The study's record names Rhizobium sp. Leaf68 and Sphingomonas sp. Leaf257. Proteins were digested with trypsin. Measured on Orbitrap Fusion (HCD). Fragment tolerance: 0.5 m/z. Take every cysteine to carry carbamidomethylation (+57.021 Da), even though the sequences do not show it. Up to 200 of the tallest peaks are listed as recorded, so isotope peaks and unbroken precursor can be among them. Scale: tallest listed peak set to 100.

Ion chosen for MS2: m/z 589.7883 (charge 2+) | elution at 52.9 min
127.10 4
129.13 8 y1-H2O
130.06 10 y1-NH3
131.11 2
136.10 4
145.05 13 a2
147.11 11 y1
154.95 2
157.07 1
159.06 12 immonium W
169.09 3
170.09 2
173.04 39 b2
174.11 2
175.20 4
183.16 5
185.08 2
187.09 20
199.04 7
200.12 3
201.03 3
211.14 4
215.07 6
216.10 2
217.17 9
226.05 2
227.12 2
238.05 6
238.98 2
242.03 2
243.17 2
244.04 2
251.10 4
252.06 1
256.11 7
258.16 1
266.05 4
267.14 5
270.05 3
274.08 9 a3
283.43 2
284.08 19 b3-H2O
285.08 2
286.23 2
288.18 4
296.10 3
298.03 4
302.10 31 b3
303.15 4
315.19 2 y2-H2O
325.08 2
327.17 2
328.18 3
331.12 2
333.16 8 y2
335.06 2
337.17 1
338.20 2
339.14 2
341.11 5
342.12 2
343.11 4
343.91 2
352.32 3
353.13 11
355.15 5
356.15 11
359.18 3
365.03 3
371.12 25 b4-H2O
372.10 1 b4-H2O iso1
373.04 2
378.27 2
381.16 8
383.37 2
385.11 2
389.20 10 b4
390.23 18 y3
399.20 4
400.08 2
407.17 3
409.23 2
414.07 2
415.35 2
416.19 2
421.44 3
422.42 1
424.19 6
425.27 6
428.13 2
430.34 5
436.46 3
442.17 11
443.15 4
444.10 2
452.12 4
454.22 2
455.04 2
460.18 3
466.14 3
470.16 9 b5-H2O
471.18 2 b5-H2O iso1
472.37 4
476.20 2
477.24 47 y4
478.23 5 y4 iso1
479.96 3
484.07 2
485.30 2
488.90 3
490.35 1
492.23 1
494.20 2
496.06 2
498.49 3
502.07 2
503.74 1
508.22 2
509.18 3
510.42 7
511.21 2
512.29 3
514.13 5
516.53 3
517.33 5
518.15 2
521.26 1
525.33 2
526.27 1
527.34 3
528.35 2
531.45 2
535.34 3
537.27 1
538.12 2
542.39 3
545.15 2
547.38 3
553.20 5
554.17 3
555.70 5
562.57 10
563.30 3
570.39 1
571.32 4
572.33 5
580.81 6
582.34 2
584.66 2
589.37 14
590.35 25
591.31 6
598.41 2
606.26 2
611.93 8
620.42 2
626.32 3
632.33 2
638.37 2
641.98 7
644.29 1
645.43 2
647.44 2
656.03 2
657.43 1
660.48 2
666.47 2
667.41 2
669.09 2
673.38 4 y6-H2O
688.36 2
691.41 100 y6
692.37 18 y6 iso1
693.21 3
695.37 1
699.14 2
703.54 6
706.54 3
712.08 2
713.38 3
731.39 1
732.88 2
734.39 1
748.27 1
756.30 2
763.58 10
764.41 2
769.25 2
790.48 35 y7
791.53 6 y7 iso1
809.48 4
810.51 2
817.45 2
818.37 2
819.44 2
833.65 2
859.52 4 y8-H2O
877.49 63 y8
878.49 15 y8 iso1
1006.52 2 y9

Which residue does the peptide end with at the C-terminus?
The residue is lysine (K).

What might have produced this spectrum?
1. DGESVTISGWK (0.99)

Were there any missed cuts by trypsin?
No.

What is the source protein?
TonB-dependent receptor (N4G62_01805, A0ABU5LLF3, Sphingomonas sanguinis), residues 217 to 227.